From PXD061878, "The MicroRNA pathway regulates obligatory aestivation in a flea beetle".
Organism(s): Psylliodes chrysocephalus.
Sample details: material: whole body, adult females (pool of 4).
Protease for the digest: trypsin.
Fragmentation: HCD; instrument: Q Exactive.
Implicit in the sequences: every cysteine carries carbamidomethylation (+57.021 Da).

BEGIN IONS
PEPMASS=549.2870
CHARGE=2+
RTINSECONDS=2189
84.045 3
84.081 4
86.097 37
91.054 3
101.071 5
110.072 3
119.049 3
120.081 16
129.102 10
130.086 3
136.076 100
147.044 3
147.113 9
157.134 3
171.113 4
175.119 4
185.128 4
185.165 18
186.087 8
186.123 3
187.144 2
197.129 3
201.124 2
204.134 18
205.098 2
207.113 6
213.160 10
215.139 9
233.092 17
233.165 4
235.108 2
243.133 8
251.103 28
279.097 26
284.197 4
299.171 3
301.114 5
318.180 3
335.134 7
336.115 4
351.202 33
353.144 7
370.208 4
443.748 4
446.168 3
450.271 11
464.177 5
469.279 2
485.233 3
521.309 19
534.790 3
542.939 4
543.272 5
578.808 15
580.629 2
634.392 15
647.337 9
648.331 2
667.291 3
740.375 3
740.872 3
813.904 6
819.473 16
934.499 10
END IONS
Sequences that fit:
  YDGQIAVFGK [high]
Elemental formula: C51H76N12O15
Precursor error: +3.8 ppm
Bond coverage: 9 of 9
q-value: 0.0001
Neutral mass: 1096.559 Da
Order taken from the database: none
Peaks accounted for: 147.113 -> y1; 204.134 -> y2; 351.202 -> y3; 450.271 -> y4; 521.309 -> y5; 634.392 -> y6; 819.473 -> y8; 934.499 -> y9; 279.097 -> b2; 336.115 -> b3; 464.177 -> b4; 129.102 -> y1-18; 130.086 -> y1-17; 186.123 -> y2-18; 446.168 -> b4-18; 251.103 -> a2; 157.134 -> internal-IA-28; 171.113 -> internal-AV; 185.128 -> internal-IA; 186.087 -> internal-GQ; 205.098 -> internal-FG; 284.197 -> internal-IAV; 299.171 -> internal-GQI; 301.114 -> internal-DGQ; 318.180 -> internal-AVF; 370.208 -> internal-GQIA; 84.045 -> Imm-Q-17; 84.081 -> Imm-K-17; 86.097 -> Imm-L/I; 101.071 -> Imm-Q; 120.081 -> Imm-F; 136.076 -> Imm-Y